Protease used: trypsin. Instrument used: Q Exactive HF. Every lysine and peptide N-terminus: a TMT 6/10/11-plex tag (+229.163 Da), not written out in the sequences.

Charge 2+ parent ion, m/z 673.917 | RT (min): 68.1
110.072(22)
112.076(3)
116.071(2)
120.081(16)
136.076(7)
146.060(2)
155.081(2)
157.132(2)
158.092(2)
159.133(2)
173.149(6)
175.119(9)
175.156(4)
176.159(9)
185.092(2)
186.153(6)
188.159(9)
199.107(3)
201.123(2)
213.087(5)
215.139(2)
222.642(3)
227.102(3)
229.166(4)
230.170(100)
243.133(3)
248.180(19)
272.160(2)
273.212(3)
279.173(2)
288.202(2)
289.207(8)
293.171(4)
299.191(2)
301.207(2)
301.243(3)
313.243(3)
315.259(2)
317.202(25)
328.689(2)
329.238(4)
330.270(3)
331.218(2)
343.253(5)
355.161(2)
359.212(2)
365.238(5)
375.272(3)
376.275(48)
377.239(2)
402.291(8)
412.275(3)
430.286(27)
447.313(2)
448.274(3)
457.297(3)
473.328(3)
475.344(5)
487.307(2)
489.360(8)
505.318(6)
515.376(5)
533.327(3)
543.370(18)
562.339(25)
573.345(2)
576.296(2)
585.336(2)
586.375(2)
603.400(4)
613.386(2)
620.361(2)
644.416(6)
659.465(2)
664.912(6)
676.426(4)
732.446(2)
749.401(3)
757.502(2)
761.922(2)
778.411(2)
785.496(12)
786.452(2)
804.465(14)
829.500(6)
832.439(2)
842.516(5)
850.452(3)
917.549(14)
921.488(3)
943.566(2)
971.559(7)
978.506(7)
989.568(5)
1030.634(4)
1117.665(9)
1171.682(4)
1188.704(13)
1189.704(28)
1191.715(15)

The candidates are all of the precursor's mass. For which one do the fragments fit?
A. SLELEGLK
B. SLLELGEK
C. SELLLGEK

Best fit: B
Count the b and y ions that match: 7 for A, 12 for B and 8 for C.

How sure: almost certain, 99%
Ion assignments: 230.170 intact tag, 289.207 a(1)+, 317.202 b(1)+, 376.275 y(1)+, 402.291 a(2)+, 412.275 b(2)-H2O+, 430.286 b(2)+, 487.307 y(2)-H2O+, 505.318 y(2)+, 515.376 a(3)+, 543.370 b(3)+, 562.339 y(3)+, 664.912 precursor-H2O++, 757.502 a(5)+, 785.496 b(5)+, 786.452 y(5)-H2O+, 804.465 y(5)+, 842.516 b(6)+, 917.549 y(6)+, 943.566 a(7)+, 971.559 b(7)+, 1030.634 y(7)+